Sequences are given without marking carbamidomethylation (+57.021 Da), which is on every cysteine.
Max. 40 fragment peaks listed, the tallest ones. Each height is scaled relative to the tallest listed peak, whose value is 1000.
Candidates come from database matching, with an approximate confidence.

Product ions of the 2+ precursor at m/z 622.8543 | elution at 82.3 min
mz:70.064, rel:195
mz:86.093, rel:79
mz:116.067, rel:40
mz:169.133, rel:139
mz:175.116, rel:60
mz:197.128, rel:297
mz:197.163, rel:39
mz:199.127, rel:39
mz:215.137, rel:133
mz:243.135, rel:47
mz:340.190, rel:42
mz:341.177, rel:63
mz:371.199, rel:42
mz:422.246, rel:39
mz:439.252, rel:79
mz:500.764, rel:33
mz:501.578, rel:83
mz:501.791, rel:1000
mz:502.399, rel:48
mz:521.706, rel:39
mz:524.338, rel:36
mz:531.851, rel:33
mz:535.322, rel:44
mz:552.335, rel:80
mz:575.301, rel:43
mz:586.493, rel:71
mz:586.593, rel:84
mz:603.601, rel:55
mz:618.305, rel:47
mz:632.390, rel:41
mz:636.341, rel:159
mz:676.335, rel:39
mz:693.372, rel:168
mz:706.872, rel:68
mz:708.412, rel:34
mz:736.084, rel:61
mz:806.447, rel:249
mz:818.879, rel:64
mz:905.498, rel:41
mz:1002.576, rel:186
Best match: ELPVIGGSGLFR
Confidence: high
Mods: none
Matched intensity: 72%
Backbone bonds with an ion: 6 of 11
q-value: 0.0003
Protein: Dirigent protein (L484_016709, W9RQ57)
Location: 156-167
Precursor neutral mass: 1243.694 Da
Order taken from the database: E1-L2, G7-F11
Marked peaks: y1 (175.116); y6 (636.341); y7 (693.372); y8 (806.447); y10 (1002.576); y10++ (501.791); b2 (243.135); b3 (340.190); b4 (439.252); b5 (552.335); y7-NH3 (676.335); b10-H2O (905.498); a2 (215.137); PV-CO internal (169.133); PV internal (197.128); immonium P (70.064); immonium L/I (86.093)

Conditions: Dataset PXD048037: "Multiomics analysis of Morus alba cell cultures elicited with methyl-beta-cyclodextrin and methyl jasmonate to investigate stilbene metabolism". Taxonomy: Morus alba. Sample conditions: material: suspension culture cells; extract: total protein, phenol extraction, tryptic digest. Protease used: trypsin. Tandem mass spectra were obtained on 6550 iFunnel Q-TOF LC/MS by means of CID fragmentation.